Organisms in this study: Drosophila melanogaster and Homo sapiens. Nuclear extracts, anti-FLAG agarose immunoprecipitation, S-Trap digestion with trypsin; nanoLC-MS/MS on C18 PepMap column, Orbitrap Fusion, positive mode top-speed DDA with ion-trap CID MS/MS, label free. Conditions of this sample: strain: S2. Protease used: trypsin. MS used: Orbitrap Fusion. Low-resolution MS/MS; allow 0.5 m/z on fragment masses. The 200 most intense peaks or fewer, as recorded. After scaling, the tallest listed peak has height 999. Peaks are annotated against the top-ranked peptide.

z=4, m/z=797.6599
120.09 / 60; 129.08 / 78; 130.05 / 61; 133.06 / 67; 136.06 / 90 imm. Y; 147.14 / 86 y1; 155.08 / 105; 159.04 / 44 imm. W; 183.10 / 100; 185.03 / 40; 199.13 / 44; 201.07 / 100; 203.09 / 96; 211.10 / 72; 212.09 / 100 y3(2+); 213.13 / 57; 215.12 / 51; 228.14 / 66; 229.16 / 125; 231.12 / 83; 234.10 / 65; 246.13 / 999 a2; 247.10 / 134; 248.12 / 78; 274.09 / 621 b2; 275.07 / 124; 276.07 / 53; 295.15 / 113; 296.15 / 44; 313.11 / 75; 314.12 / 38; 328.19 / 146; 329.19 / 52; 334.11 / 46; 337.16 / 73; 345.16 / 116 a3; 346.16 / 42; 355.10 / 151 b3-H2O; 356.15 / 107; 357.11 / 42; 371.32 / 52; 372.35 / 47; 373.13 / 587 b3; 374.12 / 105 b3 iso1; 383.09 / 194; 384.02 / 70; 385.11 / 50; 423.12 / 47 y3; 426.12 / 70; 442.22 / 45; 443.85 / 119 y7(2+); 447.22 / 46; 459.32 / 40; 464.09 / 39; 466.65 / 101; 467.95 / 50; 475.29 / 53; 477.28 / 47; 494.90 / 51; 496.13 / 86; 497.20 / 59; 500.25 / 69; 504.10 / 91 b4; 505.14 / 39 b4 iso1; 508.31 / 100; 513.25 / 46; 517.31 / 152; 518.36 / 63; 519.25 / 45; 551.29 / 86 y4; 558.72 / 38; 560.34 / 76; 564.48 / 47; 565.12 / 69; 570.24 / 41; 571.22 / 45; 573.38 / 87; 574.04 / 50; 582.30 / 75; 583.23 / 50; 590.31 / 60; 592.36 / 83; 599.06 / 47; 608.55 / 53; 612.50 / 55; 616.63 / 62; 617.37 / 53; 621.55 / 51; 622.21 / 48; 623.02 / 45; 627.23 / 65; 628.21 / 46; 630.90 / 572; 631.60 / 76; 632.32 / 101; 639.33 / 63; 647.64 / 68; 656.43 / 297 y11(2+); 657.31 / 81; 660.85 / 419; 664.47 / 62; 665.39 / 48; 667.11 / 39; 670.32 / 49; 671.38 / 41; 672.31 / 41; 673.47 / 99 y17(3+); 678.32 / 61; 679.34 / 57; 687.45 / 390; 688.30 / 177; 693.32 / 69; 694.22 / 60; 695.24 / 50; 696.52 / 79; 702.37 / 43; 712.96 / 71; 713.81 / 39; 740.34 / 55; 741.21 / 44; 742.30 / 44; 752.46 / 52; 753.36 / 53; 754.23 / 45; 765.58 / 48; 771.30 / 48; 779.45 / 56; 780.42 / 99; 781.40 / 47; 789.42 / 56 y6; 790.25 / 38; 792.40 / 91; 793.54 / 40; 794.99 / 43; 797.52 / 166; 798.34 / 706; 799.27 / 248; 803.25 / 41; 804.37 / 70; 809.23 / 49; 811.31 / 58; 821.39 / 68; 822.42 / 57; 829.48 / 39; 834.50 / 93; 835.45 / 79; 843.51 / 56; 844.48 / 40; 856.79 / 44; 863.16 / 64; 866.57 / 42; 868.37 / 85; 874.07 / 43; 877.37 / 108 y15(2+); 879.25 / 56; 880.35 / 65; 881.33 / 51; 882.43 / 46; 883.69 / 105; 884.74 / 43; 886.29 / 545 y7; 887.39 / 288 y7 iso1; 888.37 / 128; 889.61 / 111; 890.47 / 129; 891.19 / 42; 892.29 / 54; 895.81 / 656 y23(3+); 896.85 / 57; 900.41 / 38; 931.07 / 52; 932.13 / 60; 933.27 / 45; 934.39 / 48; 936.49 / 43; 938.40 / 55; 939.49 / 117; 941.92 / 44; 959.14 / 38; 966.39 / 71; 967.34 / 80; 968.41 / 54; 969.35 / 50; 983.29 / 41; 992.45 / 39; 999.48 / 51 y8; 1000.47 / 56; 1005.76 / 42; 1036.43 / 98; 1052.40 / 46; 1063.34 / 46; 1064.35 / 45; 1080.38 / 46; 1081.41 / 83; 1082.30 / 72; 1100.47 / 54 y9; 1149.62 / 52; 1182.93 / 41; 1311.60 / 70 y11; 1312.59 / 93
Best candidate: C[Carbamidomethyl]IVMPPQWGTHQTINLPNTLPTHQYLK
P(correct): 0.99
Lower-ranked matches: none
Mods: carbamidomethylation on C1; Elemental formula: C144H223N39O39S2; Theoretical neutral mass: 3186.6107 Da; Precursor mass error: -0.1 ppm; Matched intensity: 29%; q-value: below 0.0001; Stretches of unproven order: C1-I2, P5-T10, H11-Q12, T13-L16, P17-N18, T22-H23, Y25-L26